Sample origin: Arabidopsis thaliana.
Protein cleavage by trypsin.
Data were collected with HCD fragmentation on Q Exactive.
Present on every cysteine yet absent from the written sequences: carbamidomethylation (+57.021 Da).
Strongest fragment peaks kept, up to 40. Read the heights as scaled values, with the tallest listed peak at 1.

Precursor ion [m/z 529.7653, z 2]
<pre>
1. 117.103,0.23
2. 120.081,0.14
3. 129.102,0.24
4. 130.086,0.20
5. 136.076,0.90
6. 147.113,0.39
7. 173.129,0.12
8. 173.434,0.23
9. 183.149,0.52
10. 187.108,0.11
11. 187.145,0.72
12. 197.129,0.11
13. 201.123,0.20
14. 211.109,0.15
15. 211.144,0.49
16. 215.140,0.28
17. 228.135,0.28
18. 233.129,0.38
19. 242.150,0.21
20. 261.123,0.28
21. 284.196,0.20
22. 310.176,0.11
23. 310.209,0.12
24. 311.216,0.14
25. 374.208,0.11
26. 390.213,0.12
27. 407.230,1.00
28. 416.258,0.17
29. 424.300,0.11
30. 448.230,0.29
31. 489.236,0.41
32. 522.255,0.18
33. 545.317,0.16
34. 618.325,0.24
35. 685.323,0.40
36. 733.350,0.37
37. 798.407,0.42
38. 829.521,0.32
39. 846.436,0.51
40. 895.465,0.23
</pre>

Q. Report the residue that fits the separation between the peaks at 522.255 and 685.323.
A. The two peaks differ by 163.068; this matches tyrosine (Y), residue mass 163.063.

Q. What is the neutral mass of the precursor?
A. First m/z − 1.00728, then × 2: 1057.516 Da.

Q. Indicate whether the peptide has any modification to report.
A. No, none.

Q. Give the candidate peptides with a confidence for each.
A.
* YPLYDPYK (prob. 99%)

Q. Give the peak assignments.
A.
129.102,y(1)-H2O
130.086,y(1)-NH3
136.076,Imm-Y
147.113,y(1)
183.149,int. PL-CO
211.144,int. PL
233.129,a(2)
261.123,b(2)
310.176,y(2)
374.208,b(3)
407.230,y(3)
448.230,y(7) 2+
489.236,int. PLYD
522.255,y(4)
685.323,y(5)
798.407,y(6)
895.465,y(7)